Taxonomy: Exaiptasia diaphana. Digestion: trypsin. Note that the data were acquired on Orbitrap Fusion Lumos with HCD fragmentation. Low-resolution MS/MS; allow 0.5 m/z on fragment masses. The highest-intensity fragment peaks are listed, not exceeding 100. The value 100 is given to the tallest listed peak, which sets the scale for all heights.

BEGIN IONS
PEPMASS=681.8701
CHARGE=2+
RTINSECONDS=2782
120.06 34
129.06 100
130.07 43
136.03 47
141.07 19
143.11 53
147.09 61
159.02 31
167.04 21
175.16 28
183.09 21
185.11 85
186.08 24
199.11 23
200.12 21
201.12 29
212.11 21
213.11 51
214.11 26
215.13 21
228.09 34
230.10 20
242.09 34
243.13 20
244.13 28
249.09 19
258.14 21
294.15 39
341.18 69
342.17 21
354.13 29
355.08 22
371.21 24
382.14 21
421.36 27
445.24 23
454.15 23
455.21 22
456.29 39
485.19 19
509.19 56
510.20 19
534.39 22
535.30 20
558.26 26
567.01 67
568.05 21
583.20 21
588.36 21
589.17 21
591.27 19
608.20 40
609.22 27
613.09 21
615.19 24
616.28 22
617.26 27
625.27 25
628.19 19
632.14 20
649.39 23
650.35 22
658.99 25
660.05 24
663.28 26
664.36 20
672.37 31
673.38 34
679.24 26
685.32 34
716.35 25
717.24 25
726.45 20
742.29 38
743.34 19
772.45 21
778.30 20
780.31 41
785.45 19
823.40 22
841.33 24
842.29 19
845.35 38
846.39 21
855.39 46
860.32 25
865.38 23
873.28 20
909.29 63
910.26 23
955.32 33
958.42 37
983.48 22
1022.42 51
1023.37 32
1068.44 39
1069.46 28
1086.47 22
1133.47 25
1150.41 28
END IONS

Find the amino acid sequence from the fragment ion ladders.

The precursor sits at m/z 681.8701 with charge 2+, so the neutral mass is 1361.726 Da.

y ions in order from the C-terminus, measured from water plus a proton (19.018):
y1 147.09: +128.07 = K/Q
y2 294.15: +147.06 = maybe F, or M(+15.99)
y(n) 509.19: +215.04 = a mass that would fit K/Q + S, or N + T
y(n) 608.20: +99.01 = V
y(n) 679.24: +71.04 = A
y(n) 780.31: +101.07 = T
y(n) 909.29: +128.98 = E
y(n) 1022.42: +113.13 = L/I
y(n) 1150.41: +127.99 = K/Q
From the last y ion to the whole peptide (MH+): 212.32 = a mass that would fit D + P, or L/I + V

In the b series, reading runs from the N-terminus and begins at a proton (1.007):
b2 213.11: +212.10 = a mass that would fit D + P, or L/I + V
b3 341.18: +128.07 = K/Q
b4 454.15: +112.97 = L/I
b5 583.20: +129.05 = E

Putting the steps together: [212.10](K/Q)LETAV[215.04][147.06](K/Q). This is not a full sequence. L stands for leucine or isoleucine, which have the same mass.

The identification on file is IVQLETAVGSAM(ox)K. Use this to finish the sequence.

IV weighs 212.152, for the gap of 212.10.
GSA weighs 215.091, for the gap of 215.04.
M(ox) weighs 147.035, for the gap of 147.06.
The peptide's calculated mass is 1361.722 Da.

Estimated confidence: confident
What each peak is: y1-18 = 129.06 | y1 = 147.09 | a2 = 185.11 | b2 = 213.11 | y2 = 294.15 | b3 = 341.18 | b4 = 454.15 | y5 = 509.19 | y5 iso1 = 510.20 | b5 = 583.20 | y6-17 = 591.27 | y6 = 608.20 | y12^2+ = 625.27 | y7 = 679.24 | y8 = 780.31 | y9 = 909.29 | y9 iso1 = 910.26 | y10 = 1022.42 | y10 iso1 = 1023.37 | y11-17 = 1133.47 | y11 = 1150.41